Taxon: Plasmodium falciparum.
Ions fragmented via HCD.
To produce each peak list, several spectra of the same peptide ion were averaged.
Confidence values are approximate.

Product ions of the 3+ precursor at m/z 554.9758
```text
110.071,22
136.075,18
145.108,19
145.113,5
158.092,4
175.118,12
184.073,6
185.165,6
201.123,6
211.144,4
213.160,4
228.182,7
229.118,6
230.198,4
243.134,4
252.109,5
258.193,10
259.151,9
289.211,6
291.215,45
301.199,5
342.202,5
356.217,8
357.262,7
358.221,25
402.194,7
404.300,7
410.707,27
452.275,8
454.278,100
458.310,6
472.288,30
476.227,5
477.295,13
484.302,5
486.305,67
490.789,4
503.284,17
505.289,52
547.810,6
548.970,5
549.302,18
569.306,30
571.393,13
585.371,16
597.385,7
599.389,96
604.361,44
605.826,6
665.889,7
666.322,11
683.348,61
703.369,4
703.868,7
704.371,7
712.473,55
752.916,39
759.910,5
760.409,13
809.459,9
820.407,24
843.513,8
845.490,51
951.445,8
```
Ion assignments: 291.215 -> y1, 454.278 -> y2, 569.306 -> y3, 683.348 -> y4, 820.407 -> y5, 410.707 -> y5++, 951.445 -> y6, 476.227 -> y6++, 703.369 -> y10++, 258.193 -> b1, 357.262 -> b2, 486.305 -> b3, 599.389 -> b4, 712.473 -> b5, 843.513 -> b6, 490.789 -> b7++, 547.810 -> b8++, 666.322 -> y4-NH3, 402.194 -> y5-NH3++, 230.198 -> a1, 458.310 -> a3, 571.393 -> a4, 548.970 -> parent-H2O+++, 549.302 -> parent-NH3+++, 201.123 -> VE-CO internal, 229.118 -> VE internal, 243.134 -> EL internal, 252.109 -> HN internal, 342.202 -> VEL internal, 356.217 -> ELL internal, 358.221 -> LLM internal, 110.071 -> immonium H, 136.075 -> immonium Y, 145.108 -> whole tag, 703.868 -> y10++ isotope, 704.371 -> y10++ 2nd isotope
Ranked matches:
- [iTRAQ4plex]-LVELLMHNDYK[iTRAQ4plex] | 0.99
Modifications: an iTRAQ 4-plex tag on the N-terminus and an iTRAQ 4-plex tag on K11
Chemical formula: C70[13C]6H123N17[15N]2O20S
Theoretical neutral mass: 1661.9054 Da
Matched intensity: 65%
Bonds covered: 10 of 10
Residues the ladder does not order: none